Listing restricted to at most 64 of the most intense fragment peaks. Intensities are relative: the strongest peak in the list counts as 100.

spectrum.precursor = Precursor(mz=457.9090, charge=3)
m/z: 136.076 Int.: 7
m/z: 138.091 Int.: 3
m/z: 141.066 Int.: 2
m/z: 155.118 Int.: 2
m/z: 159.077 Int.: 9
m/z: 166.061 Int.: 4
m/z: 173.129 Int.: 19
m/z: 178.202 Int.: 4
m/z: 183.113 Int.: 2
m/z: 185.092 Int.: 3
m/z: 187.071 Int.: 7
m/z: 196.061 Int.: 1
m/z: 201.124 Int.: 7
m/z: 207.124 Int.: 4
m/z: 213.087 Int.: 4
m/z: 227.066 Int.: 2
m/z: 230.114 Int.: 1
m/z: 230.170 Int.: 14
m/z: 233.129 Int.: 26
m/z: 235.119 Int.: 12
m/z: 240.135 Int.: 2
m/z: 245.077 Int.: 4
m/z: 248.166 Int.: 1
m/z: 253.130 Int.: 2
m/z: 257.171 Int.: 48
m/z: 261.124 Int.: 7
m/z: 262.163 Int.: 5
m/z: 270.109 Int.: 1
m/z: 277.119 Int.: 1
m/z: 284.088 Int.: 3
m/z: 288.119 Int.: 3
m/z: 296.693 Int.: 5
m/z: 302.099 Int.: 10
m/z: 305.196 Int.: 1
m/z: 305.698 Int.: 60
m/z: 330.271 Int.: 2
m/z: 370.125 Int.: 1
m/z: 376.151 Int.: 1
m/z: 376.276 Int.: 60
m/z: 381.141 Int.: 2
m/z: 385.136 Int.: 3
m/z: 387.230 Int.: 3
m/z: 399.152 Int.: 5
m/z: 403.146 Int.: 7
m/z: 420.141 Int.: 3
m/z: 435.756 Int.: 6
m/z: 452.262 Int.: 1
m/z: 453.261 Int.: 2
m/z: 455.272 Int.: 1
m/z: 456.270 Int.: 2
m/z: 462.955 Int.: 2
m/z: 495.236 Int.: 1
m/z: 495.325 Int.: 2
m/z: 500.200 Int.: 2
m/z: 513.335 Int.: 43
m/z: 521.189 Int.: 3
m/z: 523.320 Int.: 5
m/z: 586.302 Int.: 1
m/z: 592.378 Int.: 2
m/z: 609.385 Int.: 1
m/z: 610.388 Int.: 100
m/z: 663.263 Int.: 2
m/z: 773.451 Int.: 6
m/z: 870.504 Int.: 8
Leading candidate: VTGEDPYPHK[TMT6plex] (confidence 99%)
Formula: C59[13C]4H95N14[15N]O19
Precursor error: +1.3 ppm
Explained intensity: 89%
Bond coverage: 6 of 9
Protein: Lysine--tRNA ligase (Kars1, Q99MN1)
Residues: 87-96
Taxon: Mus musculus
Observed mass: 1370.705 Da
Annotation:
- 376.276: y1 +K[TMT6plex]
- 513.335: y2 +H
- 257.171: y2++
- 610.388: y3 +P
- 305.698: y3++
- 773.451: y4 +Y
- 387.230: y4++
- 870.504: y5 +P
- 435.756: y5++
- 586.302: y8++ +GED
- 201.124: b2 +VT
- 495.325: y2-H2O
- 592.378: y3-H2O
- 183.113: b2-H2O
- 240.135: b3-H2O
- 173.129: a2
- 141.066: internal TG-H2O
- 159.077: internal TG
- 185.092: internal DP-CO
- 187.071: internal GE
- 207.124: internal PH-CO
- 213.087: internal DP
- 227.066: internal ED-H2O
- 233.129: internal PY-CO
- 235.119: internal PH
- 245.077: internal ED
- 261.124: internal PY
- 270.109: internal TGE-H2O
- 284.088: internal GED-H2O
- 288.119: internal TGE
- 302.099: internal GED
- 376.151: internal DPY
- 399.152: internal GEDP
- 403.146: internal TGED
- 495.236: internal PYPH
- 136.076: immonium Y
- 230.170: whole tag

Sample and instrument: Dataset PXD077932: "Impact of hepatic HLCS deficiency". Material from Mus musculus was analysed. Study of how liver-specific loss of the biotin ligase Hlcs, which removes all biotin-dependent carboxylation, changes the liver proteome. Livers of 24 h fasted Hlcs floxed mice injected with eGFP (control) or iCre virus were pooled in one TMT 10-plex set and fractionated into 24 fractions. Experimental condition: run type: fraction series; material: liver; genotype: Hlcs floxed; time: 24 h fasted; tmt mix: eGFP-injected control and iCre-injected Hlcs liver knockout; fraction: 5. enzyme=trypsin. Measured on Orbitrap Fusion Lumos (HCD).